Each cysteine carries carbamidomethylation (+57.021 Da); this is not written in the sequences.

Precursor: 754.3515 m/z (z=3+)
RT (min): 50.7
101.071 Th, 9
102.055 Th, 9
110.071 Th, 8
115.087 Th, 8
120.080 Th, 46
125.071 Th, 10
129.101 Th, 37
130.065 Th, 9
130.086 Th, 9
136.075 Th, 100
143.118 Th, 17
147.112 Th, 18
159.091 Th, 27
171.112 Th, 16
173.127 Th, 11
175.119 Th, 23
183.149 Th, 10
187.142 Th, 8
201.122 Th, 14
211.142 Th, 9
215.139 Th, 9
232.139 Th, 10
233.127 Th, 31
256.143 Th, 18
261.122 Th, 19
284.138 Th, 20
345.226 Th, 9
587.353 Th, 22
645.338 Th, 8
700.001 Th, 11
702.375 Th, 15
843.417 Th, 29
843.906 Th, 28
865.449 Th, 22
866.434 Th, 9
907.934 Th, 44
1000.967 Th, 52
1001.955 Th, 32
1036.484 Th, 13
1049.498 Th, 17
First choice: YPWEGSERDYIYDELLGR (very strong, 99%)
Modifications: none
Molecular formula: C103H145N25O33
Backbone bonds with an ion: 10 of 17
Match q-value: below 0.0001
Neutral mass: 2260.033 Da
Order not shown by the fragments: G5-I11, E14-L15
Assigned peaks:
- 102.055: imm(E)
- 136.075: imm(Y)
- 143.118: int. LG-CO
- 159.091: imm(W)
- 171.112: int. LG
- 175.119: y1
- 232.139: y2
- 233.127: a2
- 256.143: int. PW-CO
- 261.122: b2
- 284.138: int. PW
- 345.226: y3
- 587.353: y5
- 700.001: y17^3+
- 702.375: y6
- 843.417: y14^2+
- 865.449: y7
- 907.934: y15^2+
- 1000.967: y16^2+
- 1049.498: y17^2+

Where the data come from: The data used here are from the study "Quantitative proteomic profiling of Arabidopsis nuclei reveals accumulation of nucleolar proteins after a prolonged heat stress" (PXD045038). Sample source (organism): Arabidopsis thaliana. Protease: trypsin. Mass spectrometer: Q Exactive Plus.